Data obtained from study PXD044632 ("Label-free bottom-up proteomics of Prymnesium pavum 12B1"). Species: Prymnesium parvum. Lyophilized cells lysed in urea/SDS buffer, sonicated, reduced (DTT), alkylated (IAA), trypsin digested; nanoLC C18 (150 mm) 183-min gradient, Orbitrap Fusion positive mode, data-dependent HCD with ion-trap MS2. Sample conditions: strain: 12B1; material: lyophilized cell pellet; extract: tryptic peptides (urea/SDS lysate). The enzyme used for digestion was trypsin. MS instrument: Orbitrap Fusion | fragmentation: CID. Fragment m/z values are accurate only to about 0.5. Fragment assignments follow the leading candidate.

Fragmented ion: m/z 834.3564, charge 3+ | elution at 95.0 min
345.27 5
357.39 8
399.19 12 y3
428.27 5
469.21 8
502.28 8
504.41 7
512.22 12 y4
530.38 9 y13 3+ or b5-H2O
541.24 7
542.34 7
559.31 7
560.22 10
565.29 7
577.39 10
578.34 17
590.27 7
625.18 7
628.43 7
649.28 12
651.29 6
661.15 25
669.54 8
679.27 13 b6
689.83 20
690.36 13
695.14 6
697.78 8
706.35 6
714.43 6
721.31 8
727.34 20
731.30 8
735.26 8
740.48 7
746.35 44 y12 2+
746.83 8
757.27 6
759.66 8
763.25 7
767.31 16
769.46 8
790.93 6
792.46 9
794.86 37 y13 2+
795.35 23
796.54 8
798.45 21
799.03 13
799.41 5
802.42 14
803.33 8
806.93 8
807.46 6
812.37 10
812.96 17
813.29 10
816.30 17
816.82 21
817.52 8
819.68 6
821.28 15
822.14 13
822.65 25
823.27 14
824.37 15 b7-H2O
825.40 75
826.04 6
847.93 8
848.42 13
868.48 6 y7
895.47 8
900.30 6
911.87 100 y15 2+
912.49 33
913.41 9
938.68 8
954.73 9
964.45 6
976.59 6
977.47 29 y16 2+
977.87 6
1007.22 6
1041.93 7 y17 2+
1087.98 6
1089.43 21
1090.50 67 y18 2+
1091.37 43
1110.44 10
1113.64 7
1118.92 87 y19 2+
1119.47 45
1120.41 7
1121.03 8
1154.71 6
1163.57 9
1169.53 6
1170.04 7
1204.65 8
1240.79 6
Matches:
  YTGPEMYAPSM[+15.9949]EEMNELIHDK: likely, 75%
  YTGPEMYAPSMEEM[+15.9949]NELIHDK: long shot, 25%
Organism: Prymnesium parvum | Neutral mass: 2500.047 Da